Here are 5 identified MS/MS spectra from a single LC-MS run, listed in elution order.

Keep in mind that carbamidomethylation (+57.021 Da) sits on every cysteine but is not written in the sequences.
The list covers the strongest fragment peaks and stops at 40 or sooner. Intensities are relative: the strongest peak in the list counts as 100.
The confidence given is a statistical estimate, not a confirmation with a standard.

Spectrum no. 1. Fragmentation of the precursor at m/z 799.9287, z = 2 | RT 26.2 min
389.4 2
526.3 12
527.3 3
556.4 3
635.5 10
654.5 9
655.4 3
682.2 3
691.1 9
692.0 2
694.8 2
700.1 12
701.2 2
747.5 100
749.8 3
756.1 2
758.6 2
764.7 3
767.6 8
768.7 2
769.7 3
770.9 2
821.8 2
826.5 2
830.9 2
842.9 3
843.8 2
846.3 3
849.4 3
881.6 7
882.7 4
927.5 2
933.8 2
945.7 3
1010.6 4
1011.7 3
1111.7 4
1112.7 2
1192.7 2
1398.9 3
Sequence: TVEGTTENIKHLTR
Estimated probability: 0.99
Formula: C67H115N21O24; Precursor mass error: +0.3 ppm; Explained intensity: 42%; Cleavages seen: 9 of 13
Peak labels: 389.4 y3 +LTR, 526.3 y4 +H, 654.5 y5 +K, 767.6 y6 +I, 881.6 y7 +N, 1010.6 y8 +E, 1111.7 y9 +T, 556.4 y9²⁺, 635.5 y11²⁺ +GT, 1398.9 y12 +E, 700.1 y12²⁺, 945.7 b9, 691.1 y12-H2O²⁺, 927.5 b9-H2O, 1192.7 b11-H2O, 527.3 y4 isotope, 655.4 y5 isotope, 768.7 y6 isotope, 882.7 y7 isotope, 1011.7 y8 isotope, 1112.7 y9 isotope

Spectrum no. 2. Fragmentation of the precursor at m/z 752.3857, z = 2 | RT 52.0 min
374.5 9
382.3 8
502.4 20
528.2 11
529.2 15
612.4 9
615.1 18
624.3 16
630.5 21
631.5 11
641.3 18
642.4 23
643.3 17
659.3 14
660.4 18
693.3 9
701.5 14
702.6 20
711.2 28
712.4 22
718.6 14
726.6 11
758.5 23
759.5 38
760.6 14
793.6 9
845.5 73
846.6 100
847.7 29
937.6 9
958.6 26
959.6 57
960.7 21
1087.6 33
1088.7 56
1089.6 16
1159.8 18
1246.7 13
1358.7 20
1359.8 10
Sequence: GSNSAELSGAQELLK
Estimated probability: 0.99
Formula: C62H106N18O25; Precursor mass error: -0.5 ppm; Explained intensity: 35%; Cleavages seen: 8 of 14
Peak labels: 502.4 y4, 630.5 y5 +Q, 701.5 y6 +A, 758.5 y7 +G, 845.5 y8 +S, 958.6 y9 +L, 1087.6 y10 +E, 1359.8 y13 +NSA, 659.3 b7, 612.4 y5-H2O, 528.2 b6-H2O, 529.2 b6-NH3, 641.3 b7-H2O, 642.4 b7-NH3, 631.5 y5 isotope

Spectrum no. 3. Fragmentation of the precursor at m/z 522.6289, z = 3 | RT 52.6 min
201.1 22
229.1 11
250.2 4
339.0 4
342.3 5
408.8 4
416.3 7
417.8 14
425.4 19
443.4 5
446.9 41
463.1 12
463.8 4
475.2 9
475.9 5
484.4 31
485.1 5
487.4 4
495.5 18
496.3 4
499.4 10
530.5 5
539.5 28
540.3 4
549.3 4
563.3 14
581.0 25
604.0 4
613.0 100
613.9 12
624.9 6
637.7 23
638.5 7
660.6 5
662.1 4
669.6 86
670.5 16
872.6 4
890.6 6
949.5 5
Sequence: DLLFKDSAIM(+15.99)LKR
Estimated probability: 0.99
Formula: C70H120N18O20S; Precursor mass error: +0.1 ppm; Explained intensity: 65%; Cleavages seen: 9 of 12
Peak labels: 416.3 y3 +LKR, 563.3 y4 +M(+15.99), 417.8 y7²⁺ +SAI, 949.5 y8 +D, 475.2 y8²⁺, 539.5 y9²⁺ +K, 613.0 y10²⁺ +F, 669.6 y11²⁺ +L, 446.9 y11³⁺, 484.4 y12³⁺ +L, 229.1 b2 +DL, 342.3 b3 +L, 890.6 b8, 530.5 y9-H2O²⁺, 604.0 y10-H2O²⁺, 201.1 a2

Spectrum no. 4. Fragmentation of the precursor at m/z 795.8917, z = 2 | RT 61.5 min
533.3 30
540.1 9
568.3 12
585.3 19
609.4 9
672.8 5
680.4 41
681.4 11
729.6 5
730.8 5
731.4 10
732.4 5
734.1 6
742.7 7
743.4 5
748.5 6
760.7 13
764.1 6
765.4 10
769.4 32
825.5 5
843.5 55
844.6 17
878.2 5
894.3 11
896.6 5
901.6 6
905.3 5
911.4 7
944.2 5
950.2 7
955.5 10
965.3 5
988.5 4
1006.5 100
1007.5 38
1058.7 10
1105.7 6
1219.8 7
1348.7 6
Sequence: LEENVYYFGTTVR
Estimated probability: 0.99
Formula: C73H107N17O23; Precursor mass error: -2.3 ppm; Explained intensity: 68%; Cleavages seen: 6 of 12
Peak labels: 533.3 y5, 680.4 y6 +F, 843.5 y7 +Y, 1006.5 y8 +Y, 1105.7 y9 +V, 1348.7 y11 +EN, 585.3 b5, 748.5 b6 +Y, 911.4 b7 +Y, 1058.7 b8 +F, 825.5 y7-H2O, 988.5 y8-H2O, 568.3 b5-NH3, 731.4 b6-NH3, 681.4 y6 isotope, 732.4 b6-NH3 isotope, 844.6 y7 isotope, 1007.5 y8 isotope

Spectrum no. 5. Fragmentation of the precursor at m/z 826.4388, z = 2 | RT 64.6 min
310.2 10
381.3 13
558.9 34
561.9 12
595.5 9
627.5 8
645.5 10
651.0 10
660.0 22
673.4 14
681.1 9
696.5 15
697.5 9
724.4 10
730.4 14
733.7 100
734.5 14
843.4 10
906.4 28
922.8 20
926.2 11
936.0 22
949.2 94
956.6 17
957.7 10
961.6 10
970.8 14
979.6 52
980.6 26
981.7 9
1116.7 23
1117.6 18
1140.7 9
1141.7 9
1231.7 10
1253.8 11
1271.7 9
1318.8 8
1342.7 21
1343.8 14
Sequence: SVFSDHGLLTTIAYK
Estimated probability: 0.99
Formula: C76H118N18O23; Precursor mass error: +0.8 ppm; Explained intensity: 66%; Cleavages seen: 11 of 14
Peak labels: 310.2 y2 +YK, 381.3 y3 +A, 595.5 y5 +TI, 696.5 y6 +T, 922.8 y8 +LL, 979.6 y9 +G, 1116.7 y10 +H, 558.9 y10²⁺, 1231.7 y11 +D, 1318.8 y12 +S, 660.0 y12²⁺, 733.7 y13²⁺ +F, 673.4 b6, 730.4 b7 +G, 843.4 b8 +L, 956.6 b9 +L, 1271.7 b12 +TTI, 1342.7 b13 +A, 961.6 y9-H2O, 1140.7 b11-H2O, 1253.8 b12-H2O, 697.5 y6 isotope, 957.7 b9 isotope, 980.6 y9 isotope, 1117.6 y10 isotope, 1343.8 b13 isotope

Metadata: In terms of species, the sample is from Gallus gallus. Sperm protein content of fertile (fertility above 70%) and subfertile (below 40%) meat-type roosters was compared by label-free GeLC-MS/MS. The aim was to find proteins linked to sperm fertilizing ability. Recorded for this sample: material: spermatozoa. The digesting enzyme was trypsin. The spectra were recorded on LTQ Orbitrap Velos. Fragment tolerance: 0.5 m/z.